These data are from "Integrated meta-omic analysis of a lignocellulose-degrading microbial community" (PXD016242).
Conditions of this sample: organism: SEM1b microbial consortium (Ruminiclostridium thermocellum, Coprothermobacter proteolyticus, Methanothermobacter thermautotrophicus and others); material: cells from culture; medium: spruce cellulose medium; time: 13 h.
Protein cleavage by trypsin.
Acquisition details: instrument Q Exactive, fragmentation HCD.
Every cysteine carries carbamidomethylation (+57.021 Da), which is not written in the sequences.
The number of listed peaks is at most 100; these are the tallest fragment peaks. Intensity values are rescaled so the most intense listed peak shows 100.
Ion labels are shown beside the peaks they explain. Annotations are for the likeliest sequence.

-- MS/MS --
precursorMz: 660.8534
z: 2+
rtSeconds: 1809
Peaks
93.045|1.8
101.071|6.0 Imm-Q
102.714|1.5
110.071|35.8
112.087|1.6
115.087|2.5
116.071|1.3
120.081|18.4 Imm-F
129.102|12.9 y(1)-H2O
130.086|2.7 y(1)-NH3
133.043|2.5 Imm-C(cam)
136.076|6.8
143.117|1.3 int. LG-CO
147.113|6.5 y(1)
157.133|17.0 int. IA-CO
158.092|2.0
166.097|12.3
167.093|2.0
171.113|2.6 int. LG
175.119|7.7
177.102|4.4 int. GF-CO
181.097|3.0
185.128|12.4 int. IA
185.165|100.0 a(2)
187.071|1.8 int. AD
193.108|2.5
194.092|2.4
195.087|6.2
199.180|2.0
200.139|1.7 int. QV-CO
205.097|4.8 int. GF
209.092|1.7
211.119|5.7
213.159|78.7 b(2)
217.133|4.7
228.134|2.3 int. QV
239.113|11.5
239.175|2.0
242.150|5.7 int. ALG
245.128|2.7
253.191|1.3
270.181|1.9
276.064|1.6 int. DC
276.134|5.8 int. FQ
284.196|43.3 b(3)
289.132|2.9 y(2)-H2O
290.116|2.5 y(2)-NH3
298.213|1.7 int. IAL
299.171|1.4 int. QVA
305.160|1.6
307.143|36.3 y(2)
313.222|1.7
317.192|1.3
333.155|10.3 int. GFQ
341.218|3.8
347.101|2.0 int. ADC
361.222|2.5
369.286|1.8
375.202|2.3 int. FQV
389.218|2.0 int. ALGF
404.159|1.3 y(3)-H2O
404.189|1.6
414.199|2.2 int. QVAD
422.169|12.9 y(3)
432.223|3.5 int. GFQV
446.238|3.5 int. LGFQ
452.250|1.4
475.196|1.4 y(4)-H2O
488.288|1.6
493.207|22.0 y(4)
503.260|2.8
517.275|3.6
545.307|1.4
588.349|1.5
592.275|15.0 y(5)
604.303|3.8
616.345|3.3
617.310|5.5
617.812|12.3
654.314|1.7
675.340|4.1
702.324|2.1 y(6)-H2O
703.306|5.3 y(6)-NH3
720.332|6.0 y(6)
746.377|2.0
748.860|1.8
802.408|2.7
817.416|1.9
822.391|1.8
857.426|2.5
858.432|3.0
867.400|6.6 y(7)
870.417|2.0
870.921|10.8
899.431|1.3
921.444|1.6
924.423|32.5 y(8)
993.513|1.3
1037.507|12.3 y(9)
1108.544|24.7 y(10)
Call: VIALGFQVADCK (firm)
PTMs: only the fixed ones; Calculated mass: 1319.6908 Da; Precursor mass error: +1.1 ppm; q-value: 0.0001; Source protein: Fructose-1,6-bisphosphate aldolase/phosphatase (fbp, A0A7J4MVX9); Observed mass: 1319.692 Da